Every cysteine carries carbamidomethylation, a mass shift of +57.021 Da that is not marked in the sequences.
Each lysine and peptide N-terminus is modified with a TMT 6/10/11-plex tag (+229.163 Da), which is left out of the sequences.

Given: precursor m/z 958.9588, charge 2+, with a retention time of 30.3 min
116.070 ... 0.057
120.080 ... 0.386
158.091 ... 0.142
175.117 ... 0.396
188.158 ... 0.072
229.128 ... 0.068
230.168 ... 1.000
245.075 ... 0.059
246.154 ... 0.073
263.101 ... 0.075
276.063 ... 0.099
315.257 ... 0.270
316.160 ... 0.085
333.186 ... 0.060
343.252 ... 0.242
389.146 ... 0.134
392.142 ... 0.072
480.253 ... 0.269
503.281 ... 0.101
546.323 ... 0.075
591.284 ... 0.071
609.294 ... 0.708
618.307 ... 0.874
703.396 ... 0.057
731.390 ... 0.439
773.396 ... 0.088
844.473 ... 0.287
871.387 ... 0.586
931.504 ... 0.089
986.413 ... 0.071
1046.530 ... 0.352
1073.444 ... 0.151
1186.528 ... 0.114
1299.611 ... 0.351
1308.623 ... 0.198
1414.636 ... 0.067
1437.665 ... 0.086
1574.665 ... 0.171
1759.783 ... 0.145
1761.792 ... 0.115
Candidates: {"ICDLLSDFDEFSAR": "99%"}
Elemental formula: C81[13C]4H130N19[15N]O28S
Monoisotopic mass: 1915.9189 Da
Mass error: -8.2 ppm
Bond coverage: 12 of 13
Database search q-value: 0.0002
Ion assignments:
116.070 ... 0.057 = n/a
120.080 ... 0.386 = imm F
158.091 ... 0.142 = y1-NH3
175.117 ... 0.396 = y1
188.158 ... 0.072 = n/a
229.128 ... 0.068 = y2-NH3
230.168 ... 1.000 = tag ion
245.075 ... 0.059 = internal DE
246.154 ... 0.073 = y2
263.101 ... 0.075 = internal DF
276.063 ... 0.099 = internal CD
315.257 ... 0.270 = a1
316.160 ... 0.085 = y3-NH3
333.186 ... 0.060 = y3
343.252 ... 0.242 = b1
389.146 ... 0.134 = internal CDL
392.142 ... 0.072 = internal FDE
480.253 ... 0.269 = y4
503.281 ... 0.101 = b2
546.323 ... 0.075 = n/a
591.284 ... 0.071 = y5-H2O
609.294 ... 0.708 = y5
618.307 ... 0.874 = b3
703.396 ... 0.057 = a4
731.390 ... 0.439 = b4
773.396 ... 0.088 = n/a
844.473 ... 0.287 = b5
871.387 ... 0.586 = y7
931.504 ... 0.089 = b6
986.413 ... 0.071 = y8
1046.530 ... 0.352 = b7
1073.444 ... 0.151 = y9
1186.528 ... 0.114 = y10
1299.611 ... 0.351 = y11
1308.623 ... 0.198 = b9
1414.636 ... 0.067 = y12
1437.665 ... 0.086 = b10
1574.665 ... 0.171 = y13
1759.783 ... 0.145 = n/a
1761.792 ... 0.115 = n/a

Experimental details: They suggest casein labelled with tandem mass tags (TMT) and measured in four runs, possibly as a method or standard test. Proteolytic enzyme: trypsin. Fragmentation | HCD.